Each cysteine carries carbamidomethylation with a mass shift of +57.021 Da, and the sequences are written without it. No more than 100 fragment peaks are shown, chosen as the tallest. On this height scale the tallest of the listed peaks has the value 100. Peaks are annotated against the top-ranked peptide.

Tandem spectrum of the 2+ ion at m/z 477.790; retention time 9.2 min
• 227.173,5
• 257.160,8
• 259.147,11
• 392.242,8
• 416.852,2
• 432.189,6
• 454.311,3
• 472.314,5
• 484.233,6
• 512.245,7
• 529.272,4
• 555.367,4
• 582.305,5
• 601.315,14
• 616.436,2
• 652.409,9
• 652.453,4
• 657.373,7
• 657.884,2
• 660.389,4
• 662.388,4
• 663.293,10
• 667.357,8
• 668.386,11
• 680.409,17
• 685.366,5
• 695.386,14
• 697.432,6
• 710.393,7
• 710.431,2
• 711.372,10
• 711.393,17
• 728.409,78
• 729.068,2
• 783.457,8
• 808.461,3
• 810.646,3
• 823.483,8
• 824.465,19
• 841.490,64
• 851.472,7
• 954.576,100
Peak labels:
y5: 657.373
y6 +A: 728.409
y7 +L: 841.490
b2 +IL: 227.173
b4 +AR: 454.311
b6 +PE: 680.409
b7 +Q: 808.461
y2-H2O: 257.160
y4-NH3: 484.233
y6-H2O: 710.393
y6-NH3: 711.372
y7-H2O: 823.483
y7-NH3: 824.465
b6-H2O: 662.388
prec: 954.576
Peptide: ILARPEQK (prob. 0.99)
PTMs: none
Calculated mass: 953.5658 Da
Intensity explained: 66%
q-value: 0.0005
Residues whose order the peaks leave open: P5-E6

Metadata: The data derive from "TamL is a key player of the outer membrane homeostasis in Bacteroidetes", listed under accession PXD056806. The material is from Flavobacterium johnsoniae. The sample: medium: CYE medium. Protein cleavage by trypsin. The mass spectrometer was timsTOF Pro.